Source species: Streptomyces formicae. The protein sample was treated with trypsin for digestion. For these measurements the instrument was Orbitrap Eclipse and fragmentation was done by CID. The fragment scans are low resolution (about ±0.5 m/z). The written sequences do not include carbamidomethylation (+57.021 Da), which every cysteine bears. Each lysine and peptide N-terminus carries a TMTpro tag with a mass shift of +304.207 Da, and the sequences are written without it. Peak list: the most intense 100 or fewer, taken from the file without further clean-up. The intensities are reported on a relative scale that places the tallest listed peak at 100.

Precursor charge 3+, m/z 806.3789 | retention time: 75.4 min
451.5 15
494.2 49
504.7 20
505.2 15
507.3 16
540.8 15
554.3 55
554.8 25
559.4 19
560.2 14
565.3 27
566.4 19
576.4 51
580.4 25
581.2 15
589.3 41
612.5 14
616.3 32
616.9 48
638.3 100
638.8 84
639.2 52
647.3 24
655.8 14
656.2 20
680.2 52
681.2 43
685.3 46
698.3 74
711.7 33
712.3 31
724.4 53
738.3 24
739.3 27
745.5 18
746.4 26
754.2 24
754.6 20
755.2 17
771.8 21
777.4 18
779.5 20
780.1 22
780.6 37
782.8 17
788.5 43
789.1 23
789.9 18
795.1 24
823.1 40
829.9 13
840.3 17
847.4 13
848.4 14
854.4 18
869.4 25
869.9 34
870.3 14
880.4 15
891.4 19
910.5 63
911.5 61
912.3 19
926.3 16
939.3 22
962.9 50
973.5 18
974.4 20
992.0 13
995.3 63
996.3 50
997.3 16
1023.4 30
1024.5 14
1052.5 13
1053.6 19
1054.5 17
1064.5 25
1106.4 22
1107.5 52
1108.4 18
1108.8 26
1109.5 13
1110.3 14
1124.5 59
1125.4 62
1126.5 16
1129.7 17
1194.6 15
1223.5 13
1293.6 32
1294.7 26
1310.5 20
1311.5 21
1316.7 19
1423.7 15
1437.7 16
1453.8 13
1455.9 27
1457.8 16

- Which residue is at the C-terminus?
  That is arginine (R).

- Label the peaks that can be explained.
  638.3 = b10-H2O++, 995.3 = y8, 1124.5 = y9, 1107.5 = b8, 680.2 = y6, 576.4 = b3, 962.9 = b15++, 996.3 = y8 13C, 494.2 = y4, 869.9 = b13++, 711.7 = b11++, 1293.6 = b10, 565.3 = y5, 739.3 = b4, 1294.7 = b10 13C, 1064.5 = b17++, 1311.5 = y11 13C, 1310.5 = y11, 656.2 = y11++, 1108.4 = b8 13C, 854.4 = b5, 782.8 = y14++, 840.3 = y15++, 505.2 = b2, 1194.6 = b9, 1223.5 = y10

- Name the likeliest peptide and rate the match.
  SIAYDGPVSVEWEDAGM(+15.99)DR
Assignment confidence: 0.99

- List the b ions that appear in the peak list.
  b2, b3, b4, b5, b8, b9, b10, b11, b13, b15 and b17.

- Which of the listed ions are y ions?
  y4, y5, y6, y8, y9, y10, y11, y14 and y15.

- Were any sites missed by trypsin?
  None were missed.

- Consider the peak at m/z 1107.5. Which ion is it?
  m/z 1107.5 is labelled b8, which refers to the first 8 residues (SIAYDGPV), charge 1+.